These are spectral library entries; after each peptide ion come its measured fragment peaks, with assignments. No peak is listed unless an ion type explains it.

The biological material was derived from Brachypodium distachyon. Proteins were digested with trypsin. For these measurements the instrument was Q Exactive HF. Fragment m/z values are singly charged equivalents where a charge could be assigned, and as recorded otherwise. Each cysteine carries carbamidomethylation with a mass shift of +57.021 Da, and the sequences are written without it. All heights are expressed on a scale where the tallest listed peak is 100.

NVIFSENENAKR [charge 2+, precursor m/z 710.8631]
120.081 8 immonium F
175.119 31 y1
186.124 80 a2
214.119 78 b2
327.202 32 b3
731.383 12 y6
860.415 9 y7
947.453 54 y8
1094.522 100 y9
1207.608 63 y10
Estimated confidence: 99%

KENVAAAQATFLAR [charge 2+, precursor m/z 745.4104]
158.092 5 y1-NH3
171.113 5 internal VA
175.119 43 y1
214.119 6 internal NV
229.129 6 y2-NH3
240.134 24 b2-H2O
244.091 4 internal EN
246.156 7 y2
258.145 10 b2
285.157 6 internal NVA
343.163 5 internal ENV
355.162 12 b3-NH3
359.241 4 y3
372.188 6 b3
443.265 16 a4
454.235 10 b4-NH3
471.258 18 b4
514.297 10 a5
542.299 13 b5
607.353 5 y5
613.330 9 b6
678.391 17 y6
684.371 11 b7
736.896 8 prec-NH3++
806.455 22 y7
877.490 40 y8
948.527 65 y9
1019.563 100 y10
1118.631 18 y11
1232.675 44 y12
1361.725 21 y13
Estimated confidence: 99%